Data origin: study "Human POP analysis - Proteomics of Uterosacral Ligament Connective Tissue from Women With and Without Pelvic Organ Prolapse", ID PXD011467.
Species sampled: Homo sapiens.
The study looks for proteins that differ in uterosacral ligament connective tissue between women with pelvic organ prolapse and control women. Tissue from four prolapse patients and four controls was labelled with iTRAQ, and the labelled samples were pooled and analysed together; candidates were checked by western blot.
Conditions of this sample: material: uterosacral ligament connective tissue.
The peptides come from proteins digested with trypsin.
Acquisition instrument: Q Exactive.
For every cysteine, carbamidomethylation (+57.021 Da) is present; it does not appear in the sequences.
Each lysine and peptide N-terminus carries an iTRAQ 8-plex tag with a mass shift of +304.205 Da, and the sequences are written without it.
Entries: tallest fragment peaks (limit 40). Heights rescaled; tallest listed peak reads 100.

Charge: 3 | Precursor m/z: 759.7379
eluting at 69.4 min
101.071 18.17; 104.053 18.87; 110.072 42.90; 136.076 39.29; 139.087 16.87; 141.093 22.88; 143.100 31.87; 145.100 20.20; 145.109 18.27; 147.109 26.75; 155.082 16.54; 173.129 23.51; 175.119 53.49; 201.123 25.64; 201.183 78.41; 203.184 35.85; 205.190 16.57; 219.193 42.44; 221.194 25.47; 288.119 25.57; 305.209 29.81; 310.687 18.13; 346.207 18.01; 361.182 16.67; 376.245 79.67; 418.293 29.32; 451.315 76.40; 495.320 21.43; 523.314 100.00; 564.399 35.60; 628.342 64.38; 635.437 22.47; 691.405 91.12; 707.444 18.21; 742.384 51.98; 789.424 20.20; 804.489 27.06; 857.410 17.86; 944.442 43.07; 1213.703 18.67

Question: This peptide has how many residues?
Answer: Residue count: 19.

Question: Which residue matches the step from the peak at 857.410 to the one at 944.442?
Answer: Subtraction gives 87.032, which matches the residue mass of serine (S) (87.032).

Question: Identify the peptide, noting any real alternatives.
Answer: AFPALTSLDLSDNPGLGER (99%)

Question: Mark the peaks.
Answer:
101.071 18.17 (unassigned); 104.053 18.87 (unassigned); 110.072 42.90 (unassigned); 136.076 39.29 (unassigned); 139.087 16.87 (unassigned); 141.093 22.88 (unassigned); 143.100 31.87 (unassigned); 145.100 20.20 (unassigned); 145.109 18.27 (unassigned); 147.109 26.75 (unassigned); 155.082 16.54 (internal PG); 173.129 23.51 (internal SL-CO); 175.119 53.49 (y1); 201.123 25.64 (internal SL); 201.183 78.41 (unassigned); 203.184 35.85 (unassigned); 205.190 16.57 (unassigned); 219.193 42.44 (unassigned); 221.194 25.47 (unassigned); 288.119 25.57 (unassigned); 305.209 29.81 (unassigned); 310.687 18.13 (unassigned); 346.207 18.01 (unassigned); 361.182 16.67 (y3); 376.245 79.67 (b1); 418.293 29.32 (unassigned); 451.315 76.40 (unassigned); 495.320 21.43 (a2); 523.314 100.00 (b2); 564.399 35.60 (unassigned); 628.342 64.38 (y6); 635.437 22.47 (unassigned); 691.405 91.12 (b4); 707.444 18.21 (unassigned); 742.384 51.98 (y7); 789.424 20.20 (unassigned); 804.489 27.06 (b5); 857.410 17.86 (y8); 944.442 43.07 (y9); 1213.703 18.67 (unassigned)

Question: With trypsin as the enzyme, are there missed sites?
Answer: There are none.